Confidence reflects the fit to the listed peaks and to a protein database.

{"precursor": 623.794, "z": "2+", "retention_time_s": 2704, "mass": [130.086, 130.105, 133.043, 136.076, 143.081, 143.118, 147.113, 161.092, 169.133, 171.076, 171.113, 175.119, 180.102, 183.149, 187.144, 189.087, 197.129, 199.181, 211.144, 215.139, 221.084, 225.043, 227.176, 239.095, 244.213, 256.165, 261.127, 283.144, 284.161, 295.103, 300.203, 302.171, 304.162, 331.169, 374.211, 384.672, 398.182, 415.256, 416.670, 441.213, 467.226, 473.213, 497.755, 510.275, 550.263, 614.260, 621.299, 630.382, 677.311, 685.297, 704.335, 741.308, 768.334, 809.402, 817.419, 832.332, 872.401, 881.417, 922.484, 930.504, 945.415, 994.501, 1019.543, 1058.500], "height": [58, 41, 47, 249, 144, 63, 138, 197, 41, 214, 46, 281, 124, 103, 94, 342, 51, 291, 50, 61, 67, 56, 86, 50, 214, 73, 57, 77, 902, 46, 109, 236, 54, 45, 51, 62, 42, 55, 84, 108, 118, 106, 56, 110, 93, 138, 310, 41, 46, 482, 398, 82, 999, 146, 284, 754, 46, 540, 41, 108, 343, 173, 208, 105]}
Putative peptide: STLIM[Oxidation]AM[Oxidation]YER (99%)
Modified residues: oxidation on M5 and oxidation on M7 | Elemental formula: C52H87N13O18S2 | Share of listed intensity explained: 70% | Bonds covered: 8 of 9 | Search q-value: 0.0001 | From protein: Multidrug resistance protein, putative (EHI_100320, C4M0V2) | Residues the ladder does not order: S1-T2
Peak annotations: y1+ (175.119) | y2+ (304.162) | y3+ (467.226) | y4+ (614.260) | y5+ (685.297) | y6+ (832.332) | y6++ (416.670) | y7+ (945.415) | y7++ (473.213) | y8+ (1058.500) | b2+ (189.087) | b3+ (302.171) | b4+ (415.256) | y4-CH4SO+ (550.263) | y5-CH4SO+ (621.299) | y6-CH4SO+ (768.334) | y6-CH4SO++ (384.672) | y7-CH4SO+ (881.417) | y7-CH4SO++ (441.213) | y8-CH4SO+ (994.501) | b2-H2O+ (171.076) | b3-H2O+ (284.161) | a2+ (161.092) | int(TL-CO) (187.144) | int(TL-H2O) (197.129) | int(LI-CO) (199.181) | int(TL) (215.139) | int(LI) (227.176) | int(IM[Oxidation]) (261.127) | int(LIM[Oxidation]) (374.211) | immonium Y (136.076)

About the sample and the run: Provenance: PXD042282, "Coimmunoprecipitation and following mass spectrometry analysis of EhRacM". The sample originates from Entamoeba histolytica HM-1:IMSS. Experimental condition: strain: HM-1:IMSS; material: trophozoites; genotype: empty vector (pEhEx-HA mock); treatment: DSP crosslinking; medium: BIS medium; extract: anti-HA co-immunoprecipitation eluate. Proteolytic enzyme: trypsin. MS used: Orbitrap Fusion Lumos.